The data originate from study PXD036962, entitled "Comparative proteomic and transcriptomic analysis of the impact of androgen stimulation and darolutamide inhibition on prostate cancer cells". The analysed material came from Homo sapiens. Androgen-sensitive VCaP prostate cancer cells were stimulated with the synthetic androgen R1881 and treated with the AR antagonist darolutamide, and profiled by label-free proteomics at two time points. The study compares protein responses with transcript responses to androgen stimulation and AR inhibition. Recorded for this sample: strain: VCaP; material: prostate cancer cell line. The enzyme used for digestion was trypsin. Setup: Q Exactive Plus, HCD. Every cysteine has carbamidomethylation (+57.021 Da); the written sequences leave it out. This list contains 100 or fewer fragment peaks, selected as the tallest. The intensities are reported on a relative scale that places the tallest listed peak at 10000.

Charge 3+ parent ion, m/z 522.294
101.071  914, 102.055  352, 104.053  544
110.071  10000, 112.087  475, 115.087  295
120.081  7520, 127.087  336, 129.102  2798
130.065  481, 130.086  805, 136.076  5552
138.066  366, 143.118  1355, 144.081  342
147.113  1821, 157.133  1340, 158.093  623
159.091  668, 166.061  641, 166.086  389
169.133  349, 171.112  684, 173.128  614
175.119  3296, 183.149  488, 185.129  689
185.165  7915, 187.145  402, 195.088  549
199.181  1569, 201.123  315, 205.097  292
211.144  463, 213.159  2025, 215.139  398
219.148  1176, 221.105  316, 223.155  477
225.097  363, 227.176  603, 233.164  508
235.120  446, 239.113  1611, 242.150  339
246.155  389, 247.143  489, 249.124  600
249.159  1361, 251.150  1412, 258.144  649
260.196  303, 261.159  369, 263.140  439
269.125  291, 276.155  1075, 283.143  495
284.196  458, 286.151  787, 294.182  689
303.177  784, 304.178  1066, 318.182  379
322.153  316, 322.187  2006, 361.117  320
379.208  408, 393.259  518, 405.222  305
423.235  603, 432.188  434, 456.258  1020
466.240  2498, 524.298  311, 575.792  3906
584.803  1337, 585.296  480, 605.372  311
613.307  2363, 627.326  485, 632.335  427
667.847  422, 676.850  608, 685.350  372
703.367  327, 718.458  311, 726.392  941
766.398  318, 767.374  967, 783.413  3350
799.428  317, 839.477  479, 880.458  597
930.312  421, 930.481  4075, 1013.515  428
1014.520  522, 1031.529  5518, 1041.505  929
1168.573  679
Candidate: LVALHTFGLFYQR (99%)
Modifications: none
Formula: C76H113N19O17
Intensity explained: 69%
Bonds covered: 11 of 12
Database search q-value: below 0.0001
Protein match: Serine protease FAM111B (FAM111B, Q6SJ93)
Species: Homo sapiens
Precursor neutral mass: 1563.860 Da
Residues whose order the peaks leave open: L1-V2
What each peak is: H immonium (110.071); a2 (185.165); F immonium (120.081); Y immonium (136.076); y8 (1031.529); y7 (930.481); y9-H2O++ (575.792); y6 (783.413); y1 (175.119); y3 (466.240); y4 (613.307); b2 (213.159); int. ALH (322.187); int. HT (239.113); int. LH (251.150); int. VA-CO (143.118); int. AL-CO (157.133); y9++ (584.803); y5 (726.392); Q immonium (101.071); y2-NH3 (286.151); y2 (303.177); int. AL (185.129); int. VA (171.112); y1-NH3 (158.093); int. ALHT (423.235); int. TF (249.124); y8-H2O 13C (1014.520); int. LF-CO (233.164); b8 (839.477); int. LH-CO (223.155); R-NH3 immonium (112.087); b3 (284.196); y8-H2O (1013.515); y10-H2O++ (632.335); y11-H2O++ (667.847); int. FGL (318.182); int. LF (261.159); int. HT-H2O (221.105); int. FG (205.097)